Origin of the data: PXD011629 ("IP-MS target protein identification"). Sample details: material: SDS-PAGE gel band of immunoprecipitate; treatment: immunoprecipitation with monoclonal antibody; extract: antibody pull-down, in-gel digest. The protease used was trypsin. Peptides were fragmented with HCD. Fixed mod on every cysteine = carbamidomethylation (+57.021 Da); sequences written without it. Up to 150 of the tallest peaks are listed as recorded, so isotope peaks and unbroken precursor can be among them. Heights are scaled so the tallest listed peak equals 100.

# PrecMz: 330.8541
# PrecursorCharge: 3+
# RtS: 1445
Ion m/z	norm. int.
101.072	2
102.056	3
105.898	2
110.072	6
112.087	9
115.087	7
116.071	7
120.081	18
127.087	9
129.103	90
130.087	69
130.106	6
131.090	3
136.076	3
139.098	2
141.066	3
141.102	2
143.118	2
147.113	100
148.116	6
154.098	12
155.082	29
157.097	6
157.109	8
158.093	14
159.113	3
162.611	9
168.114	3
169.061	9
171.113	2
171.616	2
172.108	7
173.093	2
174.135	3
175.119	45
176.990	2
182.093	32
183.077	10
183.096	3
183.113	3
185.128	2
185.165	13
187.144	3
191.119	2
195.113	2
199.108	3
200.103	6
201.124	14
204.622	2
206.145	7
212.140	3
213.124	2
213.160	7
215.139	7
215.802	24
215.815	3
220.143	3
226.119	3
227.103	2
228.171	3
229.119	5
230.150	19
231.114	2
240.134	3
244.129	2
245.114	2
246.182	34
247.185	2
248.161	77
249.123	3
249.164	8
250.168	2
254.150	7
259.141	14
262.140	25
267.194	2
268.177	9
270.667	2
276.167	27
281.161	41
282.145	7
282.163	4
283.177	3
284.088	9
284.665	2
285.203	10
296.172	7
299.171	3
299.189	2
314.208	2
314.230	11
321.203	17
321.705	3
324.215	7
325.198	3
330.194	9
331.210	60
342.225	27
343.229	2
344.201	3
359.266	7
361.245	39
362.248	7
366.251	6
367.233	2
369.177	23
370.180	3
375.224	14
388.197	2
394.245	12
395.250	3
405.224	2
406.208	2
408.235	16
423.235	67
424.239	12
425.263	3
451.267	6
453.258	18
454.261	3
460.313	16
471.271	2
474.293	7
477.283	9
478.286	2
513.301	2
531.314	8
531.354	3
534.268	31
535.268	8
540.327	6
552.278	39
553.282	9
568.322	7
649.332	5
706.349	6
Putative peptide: RKGPEFTR
Match probability: 0.99
Mods: none; Chemical formula: C43H71N15O12; Theoretical neutral mass: 989.5407 Da; Observed mass: 989.540 Da; Stretches of unproven order: R1-K2
Fragment ions:
- E immonium, 102.056
- R-NH3 immonium, 112.087
- F immonium, 120.081
- y1-H2O, 157.109
- y1-NH3, 158.093
- b3-H2O++, 162.611
- b3++, 171.616
- y1, 175.119
- b4++, 220.143
- y2-NH3, 259.141
- b2-H2O, 267.194
- b2-NH3, 268.177
- y2, 276.167
- int KGP, 283.177
- b5++, 284.665
- b2, 285.203
- a3, 314.230
- b3-H2O, 324.215
- b3-NH3, 325.198
- b3, 342.225
- b3 M+1, 343.229
- y3-H2O, 405.224
- y3-NH3, 406.208
- y3, 423.235
- y3 M+1, 424.239
- y4-H2O, 534.268
- y4-H2O M+1, 535.268
- a5, 540.327
- y4, 552.278
- y4 M+1, 553.282
- b5, 568.322
- y5, 649.332
- y6, 706.349